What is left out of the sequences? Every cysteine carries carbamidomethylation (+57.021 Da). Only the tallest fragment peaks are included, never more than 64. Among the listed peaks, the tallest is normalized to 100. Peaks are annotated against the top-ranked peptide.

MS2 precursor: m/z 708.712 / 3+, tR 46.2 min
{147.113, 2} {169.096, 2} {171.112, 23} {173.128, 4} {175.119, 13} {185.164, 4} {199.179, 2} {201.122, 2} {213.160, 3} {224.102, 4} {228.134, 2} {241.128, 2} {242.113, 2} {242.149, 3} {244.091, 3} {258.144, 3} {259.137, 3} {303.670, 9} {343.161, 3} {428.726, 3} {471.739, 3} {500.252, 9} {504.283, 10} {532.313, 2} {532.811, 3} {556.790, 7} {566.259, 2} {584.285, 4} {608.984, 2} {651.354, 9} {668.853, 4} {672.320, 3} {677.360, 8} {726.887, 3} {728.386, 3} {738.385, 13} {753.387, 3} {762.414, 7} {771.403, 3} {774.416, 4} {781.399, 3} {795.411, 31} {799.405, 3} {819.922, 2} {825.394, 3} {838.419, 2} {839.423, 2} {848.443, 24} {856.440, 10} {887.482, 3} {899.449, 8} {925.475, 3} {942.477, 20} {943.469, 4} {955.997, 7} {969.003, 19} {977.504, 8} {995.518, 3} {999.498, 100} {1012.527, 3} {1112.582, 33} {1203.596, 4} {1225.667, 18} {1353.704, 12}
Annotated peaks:
999.50,y10
1112.58,y11
795.41,y8
848.44,y17^2
171.11,b2
942.48,y9
969.00,y19-NH3^2
1225.67,y12
175.12,y1
738.39,y7
1353.70,y13
504.28,y5
500.25,y10^2
651.35,y6
977.50,y19^2
899.45,b9
677.36,y13^2
762.41,y15^2
556.79,y11^2
668.85,y13-NH3^2
771.40,b8
258.14,b3
471.74,y9^2
753.39,b8-H2O
343.16,internal-GDAV
728.39,b15-H2O^2
726.89,y14^2
244.09,internal-GDA
995.52,b10-NH3
672.32,b7
925.48,y18-NH3^2
242.15,internal-QL
259.14,internal-SK[Carbamyl]
1012.53,b10
839.42,b17^2
819.92,y16^2
228.13,internal-VQ
241.13,internal-SK[Carbamyl]-H2O
Likeliest peptide: AVSK[Carbamyl]GDAVQLIGFGSFGSGKR 90%
Chemical formula: C93H150N28O29 | Share of listed intensity explained: 82% | Backbone bonds with an ion: 17 of 20 | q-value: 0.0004 | Source protein: Bacterial DNA-binding family protein (hupB, A0A081V8L5) | Protein positions: 35-55 | Neutral mass: 2123.114 Da | Stretches of unproven order: A1-V2, S18-K20

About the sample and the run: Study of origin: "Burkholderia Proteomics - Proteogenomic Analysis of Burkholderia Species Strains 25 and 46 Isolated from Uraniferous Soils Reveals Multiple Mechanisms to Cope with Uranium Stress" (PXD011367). The sample was sourced from Burkholderia sp. H5.7(2011). Sample details: strain: SRS-46; genome: SAMN08567954; material: cells; treatment: uranyl nitrate; dose: 1000 µM uranium; time: 1 day; medium: 4 M medium with 0.04% yeast extract. Proteins were subjected to digestion with trypsin. Data were collected on Q Exactive.